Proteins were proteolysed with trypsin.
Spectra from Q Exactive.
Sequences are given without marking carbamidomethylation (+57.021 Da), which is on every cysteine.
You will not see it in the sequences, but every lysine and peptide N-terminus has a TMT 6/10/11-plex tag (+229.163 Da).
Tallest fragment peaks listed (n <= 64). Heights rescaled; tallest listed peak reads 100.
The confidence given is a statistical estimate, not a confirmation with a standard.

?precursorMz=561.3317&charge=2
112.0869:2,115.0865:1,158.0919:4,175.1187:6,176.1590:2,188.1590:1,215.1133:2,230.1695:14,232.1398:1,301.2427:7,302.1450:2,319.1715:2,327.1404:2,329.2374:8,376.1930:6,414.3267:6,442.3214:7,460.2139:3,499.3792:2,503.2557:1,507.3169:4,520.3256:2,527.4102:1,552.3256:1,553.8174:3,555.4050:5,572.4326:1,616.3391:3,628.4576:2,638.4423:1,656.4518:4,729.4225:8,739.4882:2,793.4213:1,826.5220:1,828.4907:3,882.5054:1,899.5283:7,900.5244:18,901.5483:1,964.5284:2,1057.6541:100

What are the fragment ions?
y1 (175.1187), y2 (232.1398), y3 (319.1715), y7 (793.4213), b1 (329.2374), b2 (442.3214), b3 (555.4050), b4 (656.4518), y1-NH3 (158.0919), y2-NH3 (215.1133), y3-NH3 (302.1450), y5-CH4SO (503.2557), y6-CH4SO (616.3391), y7-CH4SO (729.4225), b4-H2O (638.4423), b5-CH4SO (739.4882), b6-CH4SO (826.5220), a1 (301.2427), a2 (414.3267), a3 (527.4102), a4 (628.4576), prec-H2O++ (552.3256), immonium R-NH3 (112.0869), cleaved tag (230.1695)

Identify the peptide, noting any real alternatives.
VIITM[Oxidation]SGR
Estimated probability: 0.99

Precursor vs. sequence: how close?
Theory gives m/z 561.3311; the error is then +1.0 ppm.

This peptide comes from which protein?
Calponin-homology (CH) domain-containing protein (NEMVEDRAFT_v1g211305, A7SF38), residues 2181 to 2188.

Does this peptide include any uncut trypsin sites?
No.

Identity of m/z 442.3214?
Peak m/z 442.3214 -> b2: the first 2 residues (VI), charge 1+.